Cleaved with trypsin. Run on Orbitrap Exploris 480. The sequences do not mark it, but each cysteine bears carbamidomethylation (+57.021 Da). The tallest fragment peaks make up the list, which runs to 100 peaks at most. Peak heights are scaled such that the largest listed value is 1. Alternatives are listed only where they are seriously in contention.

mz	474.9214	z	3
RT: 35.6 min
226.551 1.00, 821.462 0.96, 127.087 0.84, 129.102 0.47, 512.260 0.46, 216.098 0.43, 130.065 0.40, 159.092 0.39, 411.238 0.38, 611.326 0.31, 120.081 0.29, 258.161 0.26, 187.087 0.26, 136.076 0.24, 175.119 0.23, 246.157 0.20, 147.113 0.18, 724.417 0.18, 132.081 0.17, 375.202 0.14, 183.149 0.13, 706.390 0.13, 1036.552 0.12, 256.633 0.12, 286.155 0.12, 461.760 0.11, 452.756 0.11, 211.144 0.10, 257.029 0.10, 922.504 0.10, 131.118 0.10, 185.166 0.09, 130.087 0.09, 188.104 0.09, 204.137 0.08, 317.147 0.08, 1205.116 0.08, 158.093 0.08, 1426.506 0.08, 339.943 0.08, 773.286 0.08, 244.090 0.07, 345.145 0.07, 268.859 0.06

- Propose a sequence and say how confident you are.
  1. VWTNTPLVHEAR [almost certain, 99%]

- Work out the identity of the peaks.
  y7 821.46 | y4 512.26 | internal TN 216.10 | imm W 159.09 | y7^2 411.24 | y5 611.33 | a2 258.16 | y1 175.12 | y2 246.16 | y6 724.42 | y3 375.20 | internal PL-28 183.15 | y6-18 706.39 | y9 1036.55 | y4^2 256.63 | b2 286.16 | y8^2 461.76 | y8-18^2 452.76 | internal PL 211.14 | y8 922.50 | y3^2 188.10 | internal TNT 317.15 | y1-17 158.09

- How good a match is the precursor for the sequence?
  With a calculated m/z of 474.9211, the error comes to +0.6 ppm.

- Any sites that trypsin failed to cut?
  None present.

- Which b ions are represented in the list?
  b2.